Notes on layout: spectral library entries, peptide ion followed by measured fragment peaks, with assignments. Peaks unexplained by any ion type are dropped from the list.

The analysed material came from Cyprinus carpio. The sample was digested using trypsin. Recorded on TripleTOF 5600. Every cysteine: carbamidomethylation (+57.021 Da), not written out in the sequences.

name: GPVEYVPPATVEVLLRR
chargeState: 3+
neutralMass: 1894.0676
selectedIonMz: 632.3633
mz_array: [127.087, 155.083, 175.118, 197.130, 226.155, 254.151, 265.117, 293.113, 383.191, 392.181, 577.355, 616.875, 617.373, 625.885, 645.313, 675.419, 756.946, 785.500, 812.461, 821.472, 871.005, 968.593, 1039.607, 1136.683, 1153.715, 1233.707, 1250.752]
intensity_array: [171, 202, 40, 49, 91, 194, 50, 40, 90, 60, 192, 81, 160, 1000, 39, 373, 434, 49, 102, 547, 163, 60, 29, 111, 101, 20, 100]
ion: ["a2", "b2", "y1", "internal-PV", "a3", "b3", "internal-EY-CO", "internal-EY", "b4", "internal-VEY", "y10^2", "y11-H2O^2", "y11-NH3^2", "y11^2", "b6", "y12^2", "y13^2", "y6", "y14-H2O^2", "y14^2", "y15^2", "y8-NH3", "y9-NH3", "y10-NH3", "y10", "y11-NH3", "y11"]
Match probability: 99%